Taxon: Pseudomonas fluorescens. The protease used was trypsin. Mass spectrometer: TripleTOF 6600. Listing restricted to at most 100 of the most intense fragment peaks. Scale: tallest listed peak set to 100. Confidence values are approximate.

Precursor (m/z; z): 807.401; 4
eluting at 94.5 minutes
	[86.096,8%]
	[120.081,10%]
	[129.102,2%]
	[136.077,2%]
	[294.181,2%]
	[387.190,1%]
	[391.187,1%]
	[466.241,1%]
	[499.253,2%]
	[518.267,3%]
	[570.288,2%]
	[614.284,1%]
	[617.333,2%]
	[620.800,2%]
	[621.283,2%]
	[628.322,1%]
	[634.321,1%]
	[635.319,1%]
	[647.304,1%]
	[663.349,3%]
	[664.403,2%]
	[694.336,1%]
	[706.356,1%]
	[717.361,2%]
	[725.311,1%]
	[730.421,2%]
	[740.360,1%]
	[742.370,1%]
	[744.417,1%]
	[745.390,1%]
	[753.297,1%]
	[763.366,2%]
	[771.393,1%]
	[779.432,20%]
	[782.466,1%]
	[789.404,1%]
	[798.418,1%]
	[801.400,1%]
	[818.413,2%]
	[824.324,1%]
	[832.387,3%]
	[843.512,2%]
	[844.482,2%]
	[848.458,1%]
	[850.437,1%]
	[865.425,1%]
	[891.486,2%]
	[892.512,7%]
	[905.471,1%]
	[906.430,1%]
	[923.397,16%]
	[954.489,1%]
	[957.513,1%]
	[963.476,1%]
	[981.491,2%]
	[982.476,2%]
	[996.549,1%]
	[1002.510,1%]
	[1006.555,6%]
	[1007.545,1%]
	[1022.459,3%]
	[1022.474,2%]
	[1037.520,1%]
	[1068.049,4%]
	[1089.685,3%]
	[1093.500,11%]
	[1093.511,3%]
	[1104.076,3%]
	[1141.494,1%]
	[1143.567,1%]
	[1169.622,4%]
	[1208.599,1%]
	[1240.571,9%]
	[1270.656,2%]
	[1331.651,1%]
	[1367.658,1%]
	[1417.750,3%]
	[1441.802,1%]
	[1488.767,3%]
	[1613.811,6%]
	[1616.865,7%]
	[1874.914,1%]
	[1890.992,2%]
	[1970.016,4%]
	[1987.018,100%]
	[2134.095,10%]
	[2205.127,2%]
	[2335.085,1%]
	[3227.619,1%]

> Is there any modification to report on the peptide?
Yes. Reportable: carbamidomethylation on C8.

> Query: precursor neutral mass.
Applying (m/z − 1.00728) × 4 yields 3225.575 Da.

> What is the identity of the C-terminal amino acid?
That is lysine (K).

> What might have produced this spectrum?
VAGKDYEC(+57.02)VAFPGTDKAFTYNIDSLAVFK
P(correct): 99%
Not ruled out: n/a

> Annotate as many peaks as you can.
1987.02 -> y_18, 779.43 -> y_7, 923.40 -> b_8, 1093.50 -> b_10, 120.08 -> F immonium, 2134.10 -> y_19, 1240.57 -> b_11, 86.10 -> L/I immonium, 892.51 -> y_8, 1616.87 -> y_14, 1006.56 -> y_9, 1970.02 -> y_18-17, 1169.62 -> y_10, 1022.46 -> b_9, 1417.75 -> y_12, 1488.77 -> y_13, 664.40 -> y_6, 1270.66 -> y_11, 2205.13 -> y_20, 763.37 -> b_7, 570.29 -> internal-PGTDKA, 294.18 -> y_2, 499.25 -> internal-PGTDK, 136.08 -> Y immonium, 129.10 -> y_1-18, 2335.09 -> b_21, 634.32 -> b_6, 387.19 -> internal-DSLA